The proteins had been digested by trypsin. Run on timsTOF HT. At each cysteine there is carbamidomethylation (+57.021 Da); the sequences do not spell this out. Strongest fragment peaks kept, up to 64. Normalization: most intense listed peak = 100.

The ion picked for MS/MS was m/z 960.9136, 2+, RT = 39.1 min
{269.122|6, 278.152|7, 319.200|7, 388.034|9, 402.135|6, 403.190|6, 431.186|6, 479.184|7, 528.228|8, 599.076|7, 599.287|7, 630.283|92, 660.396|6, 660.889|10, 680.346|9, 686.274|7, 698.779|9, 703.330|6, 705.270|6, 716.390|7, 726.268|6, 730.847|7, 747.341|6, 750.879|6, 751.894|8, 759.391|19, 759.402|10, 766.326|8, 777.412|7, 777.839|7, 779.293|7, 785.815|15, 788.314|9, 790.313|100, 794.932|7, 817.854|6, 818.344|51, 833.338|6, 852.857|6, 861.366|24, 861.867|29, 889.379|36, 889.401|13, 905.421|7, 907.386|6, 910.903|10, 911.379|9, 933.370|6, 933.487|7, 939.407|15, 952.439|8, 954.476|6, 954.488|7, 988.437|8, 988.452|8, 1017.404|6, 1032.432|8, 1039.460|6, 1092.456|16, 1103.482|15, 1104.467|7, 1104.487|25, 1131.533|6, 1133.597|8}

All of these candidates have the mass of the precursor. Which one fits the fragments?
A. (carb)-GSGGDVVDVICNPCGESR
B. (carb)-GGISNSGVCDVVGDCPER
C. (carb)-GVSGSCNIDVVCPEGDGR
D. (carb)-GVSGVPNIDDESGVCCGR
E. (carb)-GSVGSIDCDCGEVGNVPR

Candidate C, (carb)-GVSGSCNIDVVCPEGDGR. Per candidate, the matched b and y ions number 2 for A, 1 for B, 13 for C, 3 for D and 3 for E.

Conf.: very likely
Fragment annotation: y6 = 630.283; y7 = 790.313; y8 = 889.379; y9 = 988.452; y10 = 1103.482; y15++ = 817.854; y16++ = 861.366; y17++ = 910.903; b5 = 431.186; b7 = 705.270; b8 = 818.344; b9 = 933.370; b10 = 1032.432; y16-NH3++ = 852.857; b3-H2O = 269.122; a5 = 403.190; y16++ isotope = 861.867